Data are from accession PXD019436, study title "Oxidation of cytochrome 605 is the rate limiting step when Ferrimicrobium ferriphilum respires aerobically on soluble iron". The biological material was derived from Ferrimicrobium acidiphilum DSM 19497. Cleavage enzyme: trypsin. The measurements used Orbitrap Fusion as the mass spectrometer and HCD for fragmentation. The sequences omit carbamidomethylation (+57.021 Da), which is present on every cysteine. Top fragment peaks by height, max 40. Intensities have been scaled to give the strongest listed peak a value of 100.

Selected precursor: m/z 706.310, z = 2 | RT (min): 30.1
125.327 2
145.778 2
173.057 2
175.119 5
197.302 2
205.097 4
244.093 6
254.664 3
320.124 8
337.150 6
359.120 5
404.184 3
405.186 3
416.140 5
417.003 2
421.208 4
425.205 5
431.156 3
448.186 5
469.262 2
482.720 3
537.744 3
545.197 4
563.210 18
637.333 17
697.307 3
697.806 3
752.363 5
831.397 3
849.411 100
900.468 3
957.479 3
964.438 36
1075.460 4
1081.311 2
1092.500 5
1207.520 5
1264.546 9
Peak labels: 173.057 int GD, 175.119 y1, 205.097 b2, 244.093 int DQ, 320.124 b3, 359.120 int DQD, 416.140 int GDQD, 425.205 y7++, 431.156 b4-NH3, 448.186 b4, 482.720 y8++, 537.744 y9-H2O++, 545.197 b5-H2O, 563.210 b5, 637.333 y5, 697.307 parent-H2O++, 697.806 parent-NH3++, 752.363 y6, 831.397 y7-H2O, 849.411 y7, 964.438 y8, 1075.460 y9-NH3, 1092.500 y9, 1207.520 y10, 1264.546 y11
Peptide: FGDQDPDGYLER
Confidence: confident
Molecular formula: C61H86N16O23
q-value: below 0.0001